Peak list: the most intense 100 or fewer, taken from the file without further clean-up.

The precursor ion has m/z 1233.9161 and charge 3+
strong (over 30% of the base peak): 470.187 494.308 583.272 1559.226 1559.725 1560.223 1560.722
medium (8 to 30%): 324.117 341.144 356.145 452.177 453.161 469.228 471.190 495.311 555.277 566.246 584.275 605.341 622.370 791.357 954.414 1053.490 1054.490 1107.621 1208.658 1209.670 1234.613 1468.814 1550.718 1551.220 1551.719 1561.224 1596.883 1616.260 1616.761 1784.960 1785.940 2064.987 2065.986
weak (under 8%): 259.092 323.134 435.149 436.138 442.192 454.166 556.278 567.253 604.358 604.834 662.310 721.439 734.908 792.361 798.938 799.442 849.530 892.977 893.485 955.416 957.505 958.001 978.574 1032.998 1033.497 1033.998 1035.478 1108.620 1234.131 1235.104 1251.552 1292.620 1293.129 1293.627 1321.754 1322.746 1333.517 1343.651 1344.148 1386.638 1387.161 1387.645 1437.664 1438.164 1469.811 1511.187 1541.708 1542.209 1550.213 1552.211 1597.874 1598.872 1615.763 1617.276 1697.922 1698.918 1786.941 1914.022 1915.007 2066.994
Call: NPEEIPFTSTGAEYVC(triox)ESTGAFLTEEKVQPHLK - probable, 90%
Modifications: trioxidation on C16
Matched intensity: 82%
Order not shown by the fragments: N1-E3, P6-T8, S9-T10, G11-V15, G20-A21, P30-K33
Peak labels: 1559.725 [y(28)(2+)+i], 470.187 [b(4)], 1560.223 [y(28)(2+)+2i], 1560.722 [y(28)(2+)+3i], 1559.226 [y(28)(2+)], 494.308 [y(4)], 583.272 [b(5)], 453.161 [b(4)-NH3], 471.190 [b(4)+i], 566.246 [b(5)-NH3], 356.145 [internal PEE], 341.144 [b(3)], 1784.960 [y(16)], 1208.658 [y(10)], 1551.220 [y(28)-H2O(2+)+2i], 2065.986 [y(18)+i], 1550.718 [y(28)-H2O(2+)+i], 2064.987 [y(18)], 555.277 [a(5)], 1616.260 [y(29)(2+)+i], 495.311 [y(4)+i], 1209.670 [y(10)+i], 1616.761 [y(29)(2+)+2i], 584.275 [b(5)+i], 1468.814 [y(12)], 605.341 [y(5)-NH3], 622.370 [y(5)], 324.117 [b(3)-NH3], 1596.883 [y(14)], 469.228 [internal PEEI], 1551.719 [y(28)-H2O(2+)+3i], 1107.621 [y(9)], 452.177 [b(4)-H2O], 2066.994 [y(18)+2i], 1321.754 [y(11)], 978.574 [y(8)], 1597.874 [y(14)+i], 1550.213 [y(28)-H2O(2+)], 893.485 [y(16)(2+)+i], 849.530 [y(7)], 323.134 [b(3)-H2O], 798.938 [y(14)(2+)], 892.977 [y(16)(2+)], 721.439 [y(6)], 1469.811 [y(12)+i], 259.092 [internal EE], 1322.746 [y(11)+i], 442.192 [a(4)], 799.442 [y(14)(2+)+i], 1033.497 [y(18)(2+)+i], 734.908 [y(12)(2+)], 1697.922 [y(15)], 567.253 [b(5)-NH3+i], 454.166 [b(4)-NH3+i], 1617.276 [y(29)(2+)+3i], 1615.763 [y(29)(2+)], 604.834 [y(10)(2+)], 1698.918 [y(15)+i], 1914.022 [y(17)], 1108.620 [y(9)+i], 1033.998 [y(18)(2+)+2i], 1293.627 [y(23)(2+)+2i], 957.505 [y(17)(2+)], 1292.620 [y(23)(2+)], 1032.998 [y(18)(2+)], 1293.129 [y(23)(2+)+i], 1598.872 [y(14)+2i], 958.001 [y(17)(2+)+i], 662.310 [b(6)-H2O], 1386.638 [y(25)(2+)], 556.278 [a(5)+i]

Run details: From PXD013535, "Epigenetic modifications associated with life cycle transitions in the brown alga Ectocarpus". Species sampled: Ectocarpus siliculosus. Experimental condition: strain: Ec32; material: histones from isolated nuclei; extract: acid-extracted histones, SDS-PAGE gel band, protease digest. The proteins were cleaved with trypsin. The spectra come from Q Exactive HF-X, and fragmentation was by HCD.